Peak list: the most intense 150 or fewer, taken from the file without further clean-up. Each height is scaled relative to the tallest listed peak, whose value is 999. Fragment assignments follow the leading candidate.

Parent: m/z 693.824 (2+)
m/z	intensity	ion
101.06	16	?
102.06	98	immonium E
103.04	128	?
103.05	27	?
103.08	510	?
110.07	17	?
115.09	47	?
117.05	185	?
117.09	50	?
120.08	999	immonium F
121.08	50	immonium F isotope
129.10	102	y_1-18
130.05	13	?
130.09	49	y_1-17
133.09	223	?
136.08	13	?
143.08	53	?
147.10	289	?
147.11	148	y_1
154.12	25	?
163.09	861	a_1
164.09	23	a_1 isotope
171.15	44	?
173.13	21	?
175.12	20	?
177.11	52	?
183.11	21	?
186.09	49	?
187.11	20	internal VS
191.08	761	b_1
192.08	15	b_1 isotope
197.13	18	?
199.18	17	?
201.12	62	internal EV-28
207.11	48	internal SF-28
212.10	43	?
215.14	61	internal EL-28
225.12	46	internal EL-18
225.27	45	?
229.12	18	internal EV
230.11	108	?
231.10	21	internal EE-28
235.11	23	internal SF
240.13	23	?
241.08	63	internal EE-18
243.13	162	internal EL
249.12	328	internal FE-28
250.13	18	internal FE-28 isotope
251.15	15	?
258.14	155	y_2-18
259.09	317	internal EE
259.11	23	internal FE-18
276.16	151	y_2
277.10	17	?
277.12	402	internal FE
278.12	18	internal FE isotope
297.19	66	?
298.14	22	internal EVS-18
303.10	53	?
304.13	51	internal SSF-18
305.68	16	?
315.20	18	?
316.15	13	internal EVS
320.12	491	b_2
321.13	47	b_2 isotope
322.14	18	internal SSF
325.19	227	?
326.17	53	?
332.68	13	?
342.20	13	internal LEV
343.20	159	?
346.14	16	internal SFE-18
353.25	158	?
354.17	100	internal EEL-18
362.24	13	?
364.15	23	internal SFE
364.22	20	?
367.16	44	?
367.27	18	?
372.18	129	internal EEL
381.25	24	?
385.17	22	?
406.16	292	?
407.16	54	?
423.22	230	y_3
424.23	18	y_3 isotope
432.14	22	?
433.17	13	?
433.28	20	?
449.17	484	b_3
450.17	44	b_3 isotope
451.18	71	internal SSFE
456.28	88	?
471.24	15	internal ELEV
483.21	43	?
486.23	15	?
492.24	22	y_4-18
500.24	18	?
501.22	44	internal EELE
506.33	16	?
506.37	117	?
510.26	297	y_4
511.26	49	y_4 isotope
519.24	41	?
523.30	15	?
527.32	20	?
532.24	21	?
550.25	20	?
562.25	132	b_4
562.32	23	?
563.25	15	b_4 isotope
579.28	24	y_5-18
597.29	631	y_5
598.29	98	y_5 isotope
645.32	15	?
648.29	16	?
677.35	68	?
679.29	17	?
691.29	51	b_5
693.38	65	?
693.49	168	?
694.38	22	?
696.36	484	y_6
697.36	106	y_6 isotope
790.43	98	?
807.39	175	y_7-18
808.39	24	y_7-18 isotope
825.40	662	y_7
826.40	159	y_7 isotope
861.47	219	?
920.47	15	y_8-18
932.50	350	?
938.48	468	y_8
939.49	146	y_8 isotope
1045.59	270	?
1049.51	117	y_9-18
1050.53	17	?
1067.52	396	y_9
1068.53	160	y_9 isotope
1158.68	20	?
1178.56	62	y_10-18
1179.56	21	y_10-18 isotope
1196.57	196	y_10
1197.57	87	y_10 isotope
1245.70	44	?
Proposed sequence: (carb)-FEELEVSSFEK [probable, 85%]
PTMs: carbamylation on the N-terminus; Molecular formula: C62H91N13O23; Monoisotopic mass: 1385.6351 Da; Matched intensity: 69%; Backbone bonds with an ion: 10 of 10; Taxon: Mus musculus; Precursor neutral mass: 1385.633 Da; Residues whose order the peaks leave open: none

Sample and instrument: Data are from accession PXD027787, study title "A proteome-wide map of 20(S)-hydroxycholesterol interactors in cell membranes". The sample was obtained from Mus musculus. Conditions of this sample: strain: NIH3T3; material: cell lysate; extract: biotinylated 20(S)-hydroxycholesterol probe pulldown. Digest: trypsin. MS/MS fragmentation: HCD.